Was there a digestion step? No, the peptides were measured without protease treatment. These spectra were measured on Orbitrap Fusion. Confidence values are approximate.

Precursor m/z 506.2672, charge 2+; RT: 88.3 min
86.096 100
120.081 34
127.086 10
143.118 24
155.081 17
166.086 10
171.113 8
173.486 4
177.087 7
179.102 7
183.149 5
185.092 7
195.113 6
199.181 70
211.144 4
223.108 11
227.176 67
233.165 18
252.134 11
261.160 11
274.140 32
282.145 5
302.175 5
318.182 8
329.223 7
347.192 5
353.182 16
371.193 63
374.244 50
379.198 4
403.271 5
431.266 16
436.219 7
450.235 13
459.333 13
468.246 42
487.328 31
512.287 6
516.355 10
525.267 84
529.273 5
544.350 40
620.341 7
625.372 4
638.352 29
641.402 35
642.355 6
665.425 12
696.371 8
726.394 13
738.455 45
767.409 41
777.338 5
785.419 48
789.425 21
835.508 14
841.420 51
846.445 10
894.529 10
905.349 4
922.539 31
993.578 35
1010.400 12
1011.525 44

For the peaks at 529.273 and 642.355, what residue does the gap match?
Spacing 113.082 -> leucine or isoleucine (L/I), residue mass 113.084.

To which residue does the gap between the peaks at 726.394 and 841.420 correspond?
The residue mass of aspartate (D) is 115.027, which matches the gap of 115.026.

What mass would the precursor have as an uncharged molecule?
1010.520 Da, obtained as 2 × (m/z − 1.00728).

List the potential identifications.
GLDSRLFGF [confident, 98%]

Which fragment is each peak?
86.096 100 Imm-L/I
120.081 34 Imm-F
127.086 10 unknown
143.118 24 a2
155.081 17 unknown
166.086 10 y1
171.113 8 b2
173.486 4 unknown
177.087 7 unknown
179.102 7 unknown
183.149 5 unknown
185.092 7 unknown
195.113 6 unknown
199.181 70 unknown
211.144 4 unknown
223.108 11 y2
227.176 67 unknown
233.165 18 unknown
252.134 11 unknown
261.160 11 unknown
274.140 32 unknown
282.145 5 unknown
302.175 5 unknown
318.182 8 internal LFG
329.223 7 unknown
347.192 5 unknown
353.182 16 unknown
371.193 63 unknown
374.244 50 unknown
379.198 4 unknown
403.271 5 unknown
431.266 16 unknown
436.219 7 unknown
450.235 13 unknown
459.333 13 unknown
468.246 42 unknown
487.328 31 unknown
512.287 6 unknown
516.355 10 unknown
525.267 84 unknown
529.273 5 b5
544.350 40 unknown
620.341 7 unknown
625.372 4 unknown
638.352 29 unknown
641.402 35 unknown
642.355 6 b6
665.425 12 unknown
696.371 8 unknown
726.394 13 y6
738.455 45 unknown
767.409 41 unknown
777.338 5 unknown
785.419 48 unknown
789.425 21 b7
835.508 14 unknown
841.420 51 y7
846.445 10 b8
894.529 10 unknown
905.349 4 unknown
922.539 31 unknown
993.578 35 unknown
1010.400 12 unknown
1011.525 44 p
Further peaks fit a co-eluting peptide: IIFIGPPPSA (2+), giving y2 177.087, b2 227.176, y3 274.140, y4 371.193, b3 374.244, y5 468.246, b4 487.328, y6 525.267, b5 544.350, y7 638.352, b6 641.402, b7 738.455, y8 785.419, b8 835.508, b9 922.539